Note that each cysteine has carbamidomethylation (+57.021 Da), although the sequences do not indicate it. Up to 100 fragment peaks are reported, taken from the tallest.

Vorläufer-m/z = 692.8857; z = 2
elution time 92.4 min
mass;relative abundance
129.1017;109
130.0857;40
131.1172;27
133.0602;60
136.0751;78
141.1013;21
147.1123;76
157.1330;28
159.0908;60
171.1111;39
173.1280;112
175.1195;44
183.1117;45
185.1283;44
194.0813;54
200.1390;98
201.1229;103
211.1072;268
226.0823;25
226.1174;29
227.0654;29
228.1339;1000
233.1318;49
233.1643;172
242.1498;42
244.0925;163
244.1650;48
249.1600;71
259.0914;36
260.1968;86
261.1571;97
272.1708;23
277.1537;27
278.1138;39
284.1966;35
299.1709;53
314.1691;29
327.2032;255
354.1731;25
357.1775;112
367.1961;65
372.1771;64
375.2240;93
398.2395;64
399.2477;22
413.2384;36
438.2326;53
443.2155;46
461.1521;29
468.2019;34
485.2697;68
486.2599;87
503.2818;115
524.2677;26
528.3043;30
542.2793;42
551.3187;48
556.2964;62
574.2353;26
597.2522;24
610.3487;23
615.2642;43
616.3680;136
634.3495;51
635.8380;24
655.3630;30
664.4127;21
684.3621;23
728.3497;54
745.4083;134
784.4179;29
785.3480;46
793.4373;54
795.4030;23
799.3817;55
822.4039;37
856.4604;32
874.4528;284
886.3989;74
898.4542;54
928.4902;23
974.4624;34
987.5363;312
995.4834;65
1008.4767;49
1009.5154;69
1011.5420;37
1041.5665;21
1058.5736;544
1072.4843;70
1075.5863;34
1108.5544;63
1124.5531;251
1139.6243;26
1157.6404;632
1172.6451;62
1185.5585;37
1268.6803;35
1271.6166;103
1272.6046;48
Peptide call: VQVALEELQDLK
Confidence: 0.99
Precursor error: -3.0 ppm | Matched intensity: 62% | Bond coverage: 10 of 11
Labelled peaks: 147.1123 y1, 260.1968 y2, 375.2240 y3, 503.2818 y4, 616.3680 y5, 745.4083 y6, 874.4528 y7, 987.5363 y8, 1058.5736 y9, 1157.6404 y10, 228.1339 b2, 327.2032 b3, 398.2395 b4, 129.1017 y1-H2O, 130.0857 y1-NH3, 485.2697 y4-H2O, 486.2599 y4-NH3, 1139.6243 y10-H2O, 1268.6803 y11-NH3, 634.3495 y11-H2O^2, 211.1072 b2-NH3, 1108.5544 b10-NH3, 200.1390 a2, 157.1330 internal AL-CO, 171.1111 internal VA, 185.1283 internal AL, 242.1498 internal LQ, 244.0925 internal QD, 259.0914 internal EE, 284.1966 internal VAL, 299.1709 internal QVA, 314.1691 internal ALE, 357.1775 internal LQD, 372.1771 internal LEE, 413.2384 internal VALE, 443.2155 internal ALEE

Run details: Material from Homo sapiens was analysed. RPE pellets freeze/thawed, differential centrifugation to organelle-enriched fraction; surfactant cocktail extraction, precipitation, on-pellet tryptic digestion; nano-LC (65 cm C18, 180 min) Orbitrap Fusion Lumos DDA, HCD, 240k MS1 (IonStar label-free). Sample details: material: retinal pigment epithelium, organelle-enriched fraction; clinical group: no AMD (Minnesota Grading System stage 1). Enzymatic digestion was performed using trypsin. Instrument used: Orbitrap Fusion Lumos.